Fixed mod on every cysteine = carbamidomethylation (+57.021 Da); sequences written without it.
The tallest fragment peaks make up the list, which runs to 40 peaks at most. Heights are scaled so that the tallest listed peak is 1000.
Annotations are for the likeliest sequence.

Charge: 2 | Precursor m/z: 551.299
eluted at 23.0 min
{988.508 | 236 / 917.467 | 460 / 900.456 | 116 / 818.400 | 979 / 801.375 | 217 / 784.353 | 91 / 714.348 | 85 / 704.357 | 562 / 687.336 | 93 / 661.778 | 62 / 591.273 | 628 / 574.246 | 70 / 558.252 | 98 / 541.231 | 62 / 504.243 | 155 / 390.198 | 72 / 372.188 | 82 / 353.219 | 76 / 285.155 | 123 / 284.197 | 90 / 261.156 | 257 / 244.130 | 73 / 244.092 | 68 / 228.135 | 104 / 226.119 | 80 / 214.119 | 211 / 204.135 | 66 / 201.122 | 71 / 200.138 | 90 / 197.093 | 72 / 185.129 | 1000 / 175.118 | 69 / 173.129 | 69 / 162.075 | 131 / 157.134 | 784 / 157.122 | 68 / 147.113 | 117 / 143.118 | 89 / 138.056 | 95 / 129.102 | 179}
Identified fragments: 147.113: y1 | 261.156: y2 | 390.198: y3 | 504.243: y4 | 591.273: y5 | 704.357: y6 | 818.400: y7 | 917.467: y8 | 988.508: y9 | 185.129: b2 | 284.197: b3 | 129.102: y1-H2O | 244.130: y2-NH3 | 372.188: y3-H2O | 574.246: y5-NH3 | 687.336: y6-NH3 | 801.375: y7-NH3 | 157.134: a2 | 173.129: internal LS-CO | 200.138: internal NL-CO | 201.122: internal LS | 214.119: internal VN | 228.135: internal NL | 244.092: internal NE | 285.155: internal AVN
Best candidate: LAVNLSNENK
Confidence in the match: 0.99
Also possible: none
PTMs: none | Elemental formula: C46H80N14O17 | Calculated monoisotopic mass: 1100.5826 Da | Bonds covered: 9 of 9 | Order not fixed by the main ion series: none

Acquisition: Digested with trypsin. Instrument: Q Exactive HF; fragmentation: HCD.